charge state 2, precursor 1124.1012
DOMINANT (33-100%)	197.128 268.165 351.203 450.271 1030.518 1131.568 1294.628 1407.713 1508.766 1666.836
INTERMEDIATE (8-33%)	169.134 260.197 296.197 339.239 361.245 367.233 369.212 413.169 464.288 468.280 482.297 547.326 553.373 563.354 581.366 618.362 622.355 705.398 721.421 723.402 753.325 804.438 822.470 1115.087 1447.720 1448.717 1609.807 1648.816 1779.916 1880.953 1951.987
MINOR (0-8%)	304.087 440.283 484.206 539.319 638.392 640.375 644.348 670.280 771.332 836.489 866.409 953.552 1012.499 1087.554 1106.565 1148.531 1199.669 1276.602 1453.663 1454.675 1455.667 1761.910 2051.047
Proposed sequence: VPVATIGTTLYTPEGEAWTIK
Match confidence: 99%
Modifications: none
Chemical formula: C104H163N23O32
Theoretical neutral mass: 2246.1835 Da
Precursor error: +2.0 ppm
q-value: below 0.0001
Observed mass: 2246.188 Da
Order taken from the database: V1-P2, P13-E16, I20-K21
Labelled peaks: 1666.836: y15, 1030.518: y9, 1294.628: y11, 1131.568: y10, 268.165: int. PVA, 197.128: b2, 1407.713: y12, 450.271: b5-H2O, 1508.766: y13, 367.233: b4, 1609.807: y14, 1779.916: y16, 468.280: b5, 563.354: b6-H2O, 369.212: int. PVAT, 169.134: a2, 547.326: y4, 618.362: y5, 1648.816: y15-H2O, 553.373: a6, 581.366: b6, 361.245: y3, 296.197: b3, 1880.953: y17, 721.421: b8-H2O, 482.297: int. PVATI, 822.470: b9-H2O, 339.239: a4, 1115.087: parent-H2O++, 413.169: int. PEGE, 1951.987: y18, 260.197: y2, 638.392: b7, 670.280: int. PEGEAW, 539.319: int. PVATIG, 484.206: int. PEGEA, 1199.669: b12-H2O, 2051.047: y19, 1276.602: y11-H2O, 953.552: b10, 440.283: a5, 1761.910: y16-H2O, 1012.499: y9-H2O

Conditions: The material is from Maribacter sp. MAR_2009_72. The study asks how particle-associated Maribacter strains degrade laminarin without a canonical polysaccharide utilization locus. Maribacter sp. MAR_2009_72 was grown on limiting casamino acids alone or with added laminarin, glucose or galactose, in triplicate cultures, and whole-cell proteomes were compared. Experimental condition: strain: MAR_2009_72 (DSM 29384); material: cells; medium: HaHa_100V with 0.3 g/L casamino acids; treatment: galactose; dose: 2 g/L; time: harvest at OD600 0.25. Proteins were digested with trypsin. Acquisition details: instrument Q Exactive HF, fragmentation HCD.